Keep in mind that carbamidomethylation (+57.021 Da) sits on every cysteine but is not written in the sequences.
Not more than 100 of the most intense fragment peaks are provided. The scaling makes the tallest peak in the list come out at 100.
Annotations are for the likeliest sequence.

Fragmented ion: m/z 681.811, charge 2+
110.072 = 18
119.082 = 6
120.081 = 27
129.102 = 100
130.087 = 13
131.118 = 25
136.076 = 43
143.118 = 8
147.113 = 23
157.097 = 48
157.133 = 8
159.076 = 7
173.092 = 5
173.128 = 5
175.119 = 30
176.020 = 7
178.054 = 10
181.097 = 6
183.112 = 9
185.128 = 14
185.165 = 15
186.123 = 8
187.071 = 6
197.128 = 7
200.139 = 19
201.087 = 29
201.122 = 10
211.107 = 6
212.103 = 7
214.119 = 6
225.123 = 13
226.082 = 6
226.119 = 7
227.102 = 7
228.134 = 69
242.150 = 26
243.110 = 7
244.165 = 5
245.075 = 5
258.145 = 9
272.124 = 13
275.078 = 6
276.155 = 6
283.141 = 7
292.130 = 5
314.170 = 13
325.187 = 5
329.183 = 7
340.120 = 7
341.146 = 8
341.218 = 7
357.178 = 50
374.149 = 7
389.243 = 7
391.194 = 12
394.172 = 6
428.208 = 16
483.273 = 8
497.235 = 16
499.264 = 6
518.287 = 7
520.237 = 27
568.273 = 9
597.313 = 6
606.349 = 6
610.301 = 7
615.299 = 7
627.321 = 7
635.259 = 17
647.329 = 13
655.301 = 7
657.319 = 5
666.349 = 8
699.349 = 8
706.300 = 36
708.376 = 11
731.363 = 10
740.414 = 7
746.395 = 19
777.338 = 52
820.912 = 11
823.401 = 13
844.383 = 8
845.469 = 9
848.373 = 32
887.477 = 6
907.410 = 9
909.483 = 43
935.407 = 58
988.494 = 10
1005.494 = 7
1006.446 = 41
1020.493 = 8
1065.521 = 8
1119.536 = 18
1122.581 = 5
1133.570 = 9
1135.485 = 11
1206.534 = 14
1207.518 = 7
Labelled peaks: y1 +R = 175.12, y3 +SE = 391.19, y4 +E = 520.24, y5 +D = 635.26, y6 +A = 706.30, y7 +A = 777.34, y8 +A = 848.37, y9 +S = 935.41, y10 +A = 1006.45, y11 +E = 1135.49, y12 +A = 1206.53, b1 +[+43.0058]-L = 157.10, b2 +A = 228.13, b3 +E = 357.18, b7 = 657.32, b5-H2O = 497.24, b6-H2O = 568.27, a1 = 129.10, a2 = 200.14, a3 = 329.18, int AS = 159.08, int AE-CO = 173.09, int AD = 187.07, int AE = 201.09, int AAA = 214.12, int DE = 245.08, int AEA = 272.12
Sequences that fit:
1) [+43.0058]-LAEASAAADESER - good, 90%
Calculated mass: 1361.6059 Da; Matched intensity: 49%; Bonds covered: 11 of 12; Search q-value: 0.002

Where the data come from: The sample material stems from Tenebrio molitor. The proteins underwent trypsin digestion. The instrument was Q Exactive HF, and the fragmentation method was HCD.